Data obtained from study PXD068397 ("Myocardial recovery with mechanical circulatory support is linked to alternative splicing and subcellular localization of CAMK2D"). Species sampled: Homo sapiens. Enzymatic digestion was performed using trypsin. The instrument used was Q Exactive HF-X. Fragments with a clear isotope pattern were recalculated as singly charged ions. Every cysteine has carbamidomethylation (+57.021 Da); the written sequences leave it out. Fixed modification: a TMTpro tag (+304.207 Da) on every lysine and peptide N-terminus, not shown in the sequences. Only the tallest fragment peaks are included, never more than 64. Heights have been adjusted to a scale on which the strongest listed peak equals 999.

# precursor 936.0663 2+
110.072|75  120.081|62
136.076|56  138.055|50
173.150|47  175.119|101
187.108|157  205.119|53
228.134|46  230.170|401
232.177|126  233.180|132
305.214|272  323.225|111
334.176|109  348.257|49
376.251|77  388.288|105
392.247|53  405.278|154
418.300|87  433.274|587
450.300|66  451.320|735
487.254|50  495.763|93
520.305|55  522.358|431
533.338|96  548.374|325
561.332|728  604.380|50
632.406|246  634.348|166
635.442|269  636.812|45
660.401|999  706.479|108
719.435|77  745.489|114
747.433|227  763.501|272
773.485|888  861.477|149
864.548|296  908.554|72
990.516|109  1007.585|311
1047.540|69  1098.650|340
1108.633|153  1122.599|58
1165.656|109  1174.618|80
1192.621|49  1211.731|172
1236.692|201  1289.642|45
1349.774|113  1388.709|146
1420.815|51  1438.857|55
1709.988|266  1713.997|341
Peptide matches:
1) QQVIYATGALAK - 99%
Modifications: only the fixed ones
Formula: C73[13C]14H145N17[15N]4O23
Share of listed intensity explained: 64%
Backbone bonds with an ion: 10 of 11
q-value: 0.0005
Protein: Myosin-7 (MYH7, P12883)
Precursor neutral mass: 1870.118 Da
Termini: one end was not made by the enzyme
Peak assignments: immonium Y at 136.076, QV internal at 228.134, tag ion at 305.214, a1 at 405.278, b1 at 433.274, y1 at 451.320, y2 at 522.358, a2 at 533.338, b2 at 561.332, a3 at 632.406, y3 at 635.442, b3 at 660.401, y4 at 706.479, a4 at 745.489, y5 at 763.501, b4 at 773.485, y6 at 864.548, b6 at 1007.585, y8 at 1098.650, b7 at 1108.633, b8 at 1165.656, y9 at 1211.731, b9 at 1236.692, b10 at 1349.774, b11 at 1420.815, y11 at 1438.857